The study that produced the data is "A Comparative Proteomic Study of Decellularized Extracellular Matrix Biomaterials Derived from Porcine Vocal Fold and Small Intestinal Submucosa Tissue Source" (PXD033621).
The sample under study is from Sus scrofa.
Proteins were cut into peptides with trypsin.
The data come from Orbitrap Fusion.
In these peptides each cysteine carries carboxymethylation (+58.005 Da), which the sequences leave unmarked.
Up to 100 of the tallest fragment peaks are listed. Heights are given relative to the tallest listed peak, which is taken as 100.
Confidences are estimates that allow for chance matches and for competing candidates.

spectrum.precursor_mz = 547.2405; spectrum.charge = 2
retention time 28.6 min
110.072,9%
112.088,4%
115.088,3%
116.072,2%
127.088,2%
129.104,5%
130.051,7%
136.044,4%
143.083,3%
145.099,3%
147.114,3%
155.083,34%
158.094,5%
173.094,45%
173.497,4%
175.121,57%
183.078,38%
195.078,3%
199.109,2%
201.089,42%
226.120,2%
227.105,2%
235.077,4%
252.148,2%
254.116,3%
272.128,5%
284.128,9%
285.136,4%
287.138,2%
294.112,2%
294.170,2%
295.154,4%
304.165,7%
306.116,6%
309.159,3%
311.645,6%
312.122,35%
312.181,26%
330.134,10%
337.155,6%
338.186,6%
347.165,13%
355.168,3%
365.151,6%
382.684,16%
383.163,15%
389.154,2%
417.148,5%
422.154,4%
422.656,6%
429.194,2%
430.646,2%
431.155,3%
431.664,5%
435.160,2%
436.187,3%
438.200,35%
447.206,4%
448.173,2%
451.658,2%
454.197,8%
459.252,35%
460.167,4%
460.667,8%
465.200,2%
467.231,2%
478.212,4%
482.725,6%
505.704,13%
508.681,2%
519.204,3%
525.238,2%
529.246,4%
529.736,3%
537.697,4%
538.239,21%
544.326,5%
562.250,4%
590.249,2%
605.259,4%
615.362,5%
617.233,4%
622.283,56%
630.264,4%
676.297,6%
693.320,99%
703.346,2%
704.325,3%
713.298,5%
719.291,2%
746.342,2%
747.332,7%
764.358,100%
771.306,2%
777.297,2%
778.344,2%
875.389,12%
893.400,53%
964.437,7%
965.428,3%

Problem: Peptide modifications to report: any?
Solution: Yes, the peptide carries dioxidation on M6.

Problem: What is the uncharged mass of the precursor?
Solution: First m/z − 1.00728, then × 2: 1092.466 Da.

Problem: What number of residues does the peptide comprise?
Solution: Number of residues: 9.

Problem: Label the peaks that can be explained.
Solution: 110.072 = Imm-H; 112.088 = Imm-R-NH3; 115.088 = AA-CO internal; 143.083 = AA internal; 158.094 = y1-NH3; 173.094 = a2; 175.121 = y1; 183.078 = b2-H2O; 201.089 = b2; 235.077 = AM[Dioxidation] internal; 254.116 = AEA-H2O internal; 272.128 = AEA internal; 285.136 = FH internal; 294.170 = y2-H2O; 295.154 = y2-NH3; 306.116 = AAM[Dioxidation] internal; 311.645 = y4++; 312.122 = b3-H2O; 312.181 = y2; 330.134 = b3; 347.165 = y5++; 382.684 = y6++; 383.163 = b4-H2O; 435.160 = EAAM[Dioxidation] internal; 438.200 = y7-H2O++; 447.206 = y7++; 448.173 = M[Dioxidation]FH internal; 454.197 = b5-H2O; 459.252 = y3; 482.725 = y8++; 519.204 = AM[Dioxidation]FH internal; 538.239 = prec-H2O++; 605.259 = y4-NH3; 617.233 = b6-H2O; 622.283 = y4; 676.297 = y5-NH3; 693.320 = y5; 747.332 = y6-NH3; 764.358 = y6; 875.389 = y7-H2O; 893.400 = y7; 964.437 = y8

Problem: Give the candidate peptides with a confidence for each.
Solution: EAEAAM[Dioxidation]FHR
Certainty: 0.90